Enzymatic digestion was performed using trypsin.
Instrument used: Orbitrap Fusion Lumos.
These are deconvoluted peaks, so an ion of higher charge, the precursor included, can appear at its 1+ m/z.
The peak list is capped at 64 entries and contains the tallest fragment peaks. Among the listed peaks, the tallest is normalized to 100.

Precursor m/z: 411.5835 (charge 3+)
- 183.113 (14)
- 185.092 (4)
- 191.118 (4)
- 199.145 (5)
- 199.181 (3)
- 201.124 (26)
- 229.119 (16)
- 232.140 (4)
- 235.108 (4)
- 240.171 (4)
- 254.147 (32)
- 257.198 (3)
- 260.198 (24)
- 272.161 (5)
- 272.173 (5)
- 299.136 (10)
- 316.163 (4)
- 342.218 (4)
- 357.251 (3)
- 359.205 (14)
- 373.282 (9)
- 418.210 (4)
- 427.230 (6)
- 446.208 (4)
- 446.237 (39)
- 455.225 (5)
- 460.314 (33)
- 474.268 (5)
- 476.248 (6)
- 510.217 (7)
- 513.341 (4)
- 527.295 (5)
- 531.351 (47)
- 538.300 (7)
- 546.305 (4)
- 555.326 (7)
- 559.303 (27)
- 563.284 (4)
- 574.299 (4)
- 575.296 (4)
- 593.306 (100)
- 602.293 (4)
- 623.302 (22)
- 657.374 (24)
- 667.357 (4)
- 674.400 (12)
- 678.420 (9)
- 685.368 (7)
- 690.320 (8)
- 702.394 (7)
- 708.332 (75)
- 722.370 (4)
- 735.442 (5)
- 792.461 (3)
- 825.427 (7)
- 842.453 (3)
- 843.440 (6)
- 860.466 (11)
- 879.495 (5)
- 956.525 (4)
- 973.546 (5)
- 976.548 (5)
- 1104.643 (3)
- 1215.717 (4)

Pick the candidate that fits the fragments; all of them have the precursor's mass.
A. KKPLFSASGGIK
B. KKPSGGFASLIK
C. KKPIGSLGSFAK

B = KKPSGGFASLIK. Count of matched b and y ions: 6 for A, 15 for B and 5 for C.

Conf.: confident
Fragment annotation:
b2-NH3: 240.171
b2: 257.198
y2: 260.198
internal ASL: 272.161
internal PSGG: 299.136
y3: 373.282
y4: 460.314
y5-H2O: 513.341
y5: 531.351
b6-NH3: 538.300
b6: 555.326
a7: 674.400
y6: 678.420
b7-NH3: 685.368
b7: 702.394
y7: 735.442
y8: 792.461
b9-H2O: 842.453
b9-NH3: 843.440
b9: 860.466
y9: 879.495
b10-NH3: 956.525
b10: 973.546
y10: 976.548
y11: 1104.643